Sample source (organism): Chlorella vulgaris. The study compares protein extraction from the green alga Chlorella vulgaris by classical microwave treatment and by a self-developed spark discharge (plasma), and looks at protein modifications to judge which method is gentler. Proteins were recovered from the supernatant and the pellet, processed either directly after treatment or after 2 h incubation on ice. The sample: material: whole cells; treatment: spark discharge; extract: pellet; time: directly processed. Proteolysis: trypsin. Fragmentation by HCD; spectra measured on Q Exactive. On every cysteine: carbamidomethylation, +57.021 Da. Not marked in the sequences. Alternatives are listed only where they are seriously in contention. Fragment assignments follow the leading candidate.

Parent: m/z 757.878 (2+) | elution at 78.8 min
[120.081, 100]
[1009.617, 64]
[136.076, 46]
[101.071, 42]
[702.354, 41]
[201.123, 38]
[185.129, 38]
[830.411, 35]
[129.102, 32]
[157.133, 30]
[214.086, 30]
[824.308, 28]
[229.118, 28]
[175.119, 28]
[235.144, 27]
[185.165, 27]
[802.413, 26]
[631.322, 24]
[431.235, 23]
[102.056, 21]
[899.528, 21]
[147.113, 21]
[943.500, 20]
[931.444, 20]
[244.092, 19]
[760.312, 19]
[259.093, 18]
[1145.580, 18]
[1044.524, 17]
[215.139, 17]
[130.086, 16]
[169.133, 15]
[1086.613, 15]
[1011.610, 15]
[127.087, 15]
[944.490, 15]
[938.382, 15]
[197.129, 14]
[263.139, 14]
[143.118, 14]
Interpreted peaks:
- 101.07: immonium Q
- 102.06: immonium E
- 157.13: a2+
- 175.12: y1+
- 185.13: b2+
- 431.24: y4+
- 631.32: y6+
- 702.35: y7+
- 830.41: y8+
- 943.50: y9+
Putative IDs: {"ALEEELQAAEAANR": 0.99}
Mods: none | Molecular formula: C62H103N19O25 | Share of listed intensity explained: 28% | Cleavages seen: 7 of 13 | Protein: S1 motif domain-containing protein (D9Q98_000587, A0A9D4Z2C4) | Residues: 292-305 | Species: Chlorella vulgaris | Neutral mass: 1513.741 Da